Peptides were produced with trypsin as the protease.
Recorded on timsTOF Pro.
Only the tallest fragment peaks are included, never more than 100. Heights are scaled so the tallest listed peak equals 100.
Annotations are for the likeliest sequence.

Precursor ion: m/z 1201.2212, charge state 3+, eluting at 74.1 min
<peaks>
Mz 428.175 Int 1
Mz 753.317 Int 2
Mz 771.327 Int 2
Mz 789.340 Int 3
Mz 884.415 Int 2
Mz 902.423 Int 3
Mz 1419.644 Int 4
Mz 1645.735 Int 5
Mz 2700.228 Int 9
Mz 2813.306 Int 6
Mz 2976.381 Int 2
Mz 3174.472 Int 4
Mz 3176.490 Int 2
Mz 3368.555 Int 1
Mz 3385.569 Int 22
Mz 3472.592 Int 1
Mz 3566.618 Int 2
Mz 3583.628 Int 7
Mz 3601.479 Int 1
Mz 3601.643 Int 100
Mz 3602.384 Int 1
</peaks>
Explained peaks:
- y12, 1419.644
- y14 +PE, 1645.735
- y25, 2700.228
- y26 +L, 2813.306
- y27 +Y, 2976.381
- y29 +PT, 3174.472
- y31 +PN, 3385.569
- y32 +S, 3472.592
- b4, 428.175
- b7 +PTY, 789.340
- b8 +L, 902.423
- y31-NH3, 3368.555
- b7-H2O, 771.327
- b8-H2O, 884.415
- prec, 3601.643
Best match: ESPNPTYLPTTQGEGSSPIPEPGFTFNPNTC(cam)HK - 90%
PTMs: carbamidomethylation on C31
Precursor error: -1.4 ppm
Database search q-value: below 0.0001
Precursor neutral mass: 3600.642 Da